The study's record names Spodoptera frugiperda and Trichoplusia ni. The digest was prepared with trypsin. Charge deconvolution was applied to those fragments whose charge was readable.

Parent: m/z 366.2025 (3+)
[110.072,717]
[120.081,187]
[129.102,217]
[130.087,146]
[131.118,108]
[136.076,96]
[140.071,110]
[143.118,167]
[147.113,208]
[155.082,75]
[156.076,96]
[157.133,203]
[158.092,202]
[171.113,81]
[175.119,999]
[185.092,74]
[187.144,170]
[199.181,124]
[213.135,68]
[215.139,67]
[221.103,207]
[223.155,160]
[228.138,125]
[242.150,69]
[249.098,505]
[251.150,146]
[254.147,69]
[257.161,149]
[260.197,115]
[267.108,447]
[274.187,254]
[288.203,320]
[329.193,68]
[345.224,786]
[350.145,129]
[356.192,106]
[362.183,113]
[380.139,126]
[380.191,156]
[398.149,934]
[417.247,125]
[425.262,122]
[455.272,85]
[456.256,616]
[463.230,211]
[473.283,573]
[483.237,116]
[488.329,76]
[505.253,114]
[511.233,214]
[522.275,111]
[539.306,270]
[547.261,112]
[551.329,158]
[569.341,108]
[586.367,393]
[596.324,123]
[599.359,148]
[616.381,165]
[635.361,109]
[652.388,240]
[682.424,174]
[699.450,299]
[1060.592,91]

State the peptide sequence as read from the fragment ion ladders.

The neutral mass calculated from the precursor m/z 366.2025 and charge 3+ is 1095.586 Da.

From a start of water plus a proton (19.018), the y ions read from the C-terminal end:
y1 175.119: +156.101 = R
y2 274.187: +99.068 = V
y3 345.224: +71.037 = A
y4 473.283: +128.059 = Q
y5 586.367: +113.084 = L/I
y6 699.450: +113.083 = L/I
Last y ion to whole peptide (MH+): 397.14 = unidentified residues

b ions: N-terminus first, starting mass one proton (1.007):
b? 398.149: +397.142 = unidentified residues
b? 511.233: +113.084 = L/I

These steps get as far as <397.142>LLQAVR, leaving the gaps open. L stands for leucine or isoleucine, which have the same mass.

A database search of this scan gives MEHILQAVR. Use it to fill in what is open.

Gap 397.142 -> MEH (397.142)
Its calculated mass is 1095.586 Da, and the precursor gives 1095.586.

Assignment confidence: 99%
Peak identities:
ion	m/z
y1	175.119
y2	274.187
y3	345.224
y4	473.283
y5	586.367
y6	699.450
b3	398.149
b4	511.233
y1-NH3	158.092
y2-NH3	257.161
y4-H2O	455.272
y4-NH3	456.256
y5-NH3	569.341
y6-NH3	682.424
b3-H2O	380.139
a4	483.237
AV-CO internal	143.118
AV internal	171.113
HI-CO internal	223.155
LQ internal	242.150
EH-H2O internal	249.098
HI internal	251.150
EH internal	267.108
EHI-H2O internal	362.183
EHI internal	380.191
imm(H)	110.072